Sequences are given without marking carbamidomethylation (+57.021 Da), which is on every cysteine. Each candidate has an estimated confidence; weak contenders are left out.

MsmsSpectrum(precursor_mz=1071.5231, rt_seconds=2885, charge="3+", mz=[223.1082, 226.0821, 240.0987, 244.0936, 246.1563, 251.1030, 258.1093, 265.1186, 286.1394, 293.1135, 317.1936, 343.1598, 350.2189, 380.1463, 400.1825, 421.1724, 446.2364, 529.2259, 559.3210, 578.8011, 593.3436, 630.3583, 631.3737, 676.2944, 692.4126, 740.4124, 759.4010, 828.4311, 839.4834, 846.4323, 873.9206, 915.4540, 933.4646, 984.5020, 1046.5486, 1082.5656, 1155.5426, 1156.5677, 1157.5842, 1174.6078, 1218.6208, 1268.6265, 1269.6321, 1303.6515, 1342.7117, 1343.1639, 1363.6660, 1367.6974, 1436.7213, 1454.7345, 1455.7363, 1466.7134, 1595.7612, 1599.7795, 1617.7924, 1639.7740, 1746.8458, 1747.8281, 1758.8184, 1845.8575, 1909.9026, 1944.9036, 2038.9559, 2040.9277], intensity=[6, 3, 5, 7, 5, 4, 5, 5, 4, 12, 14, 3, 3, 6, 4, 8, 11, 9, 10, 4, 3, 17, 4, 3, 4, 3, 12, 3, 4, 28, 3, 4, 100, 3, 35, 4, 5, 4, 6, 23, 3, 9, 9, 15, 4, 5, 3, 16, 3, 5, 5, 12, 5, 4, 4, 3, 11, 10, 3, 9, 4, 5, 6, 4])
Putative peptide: ADVNEFSGVVHLVSYEYEQISSEALEAAR - secure
Mods: none
Calculated mass: 3211.5310 Da
Precursor mass error: +5.1 ppm
Bonds covered: 21 of 28
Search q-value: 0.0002
Measured neutral mass: 3211.547 Da
Peaks accounted for:
ion	m/z
internal SY-CO	223.11
internal NE-H2O	226.08
internal EQ-H2O	240.10
internal NE	244.09
y2	246.16
internal SY	251.10
internal EQ	258.11
internal YE-CO	265.12
b3	286.14
internal YE	293.11
y3	317.19
internal VNE	343.16
internal VHL	350.22
internal SYE	380.15
b4	400.18
internal YEQ	421.17
y4	446.24
b5	529.23
y5	559.32
y11-H2O++	578.80
y6	630.36
b6	676.29
y7	759.40
y8	846.43
b16++	873.92
y9-H2O	915.45
y9	933.46
y10	1046.55
b11	1155.54
y11-NH3	1157.58
y11	1174.61
b12	1268.63
b12 isotope	1269.63
y12	1303.65
b13	1367.70
b14-H2O	1436.72
b14	1454.73
b14 isotope	1455.74
y13	1466.71
y14	1595.76
b15-H2O	1599.78
b15	1617.79
b16	1746.85
y15	1758.82
y16	1845.86
b17	1909.90
b18	2038.96

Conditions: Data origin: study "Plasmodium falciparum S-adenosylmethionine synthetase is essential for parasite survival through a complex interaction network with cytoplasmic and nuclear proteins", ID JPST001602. Conditions of this sample: organism: Plasmodium falciparum; strain: NF54; extract: streptavidin pull-down of biotinylated proteins; method: nanoLC-MS/MS Orbitrap Exploris 480 DDA positive mode. Proteolytic enzyme: trypsin. For these spectra the fragmentation method was HCD.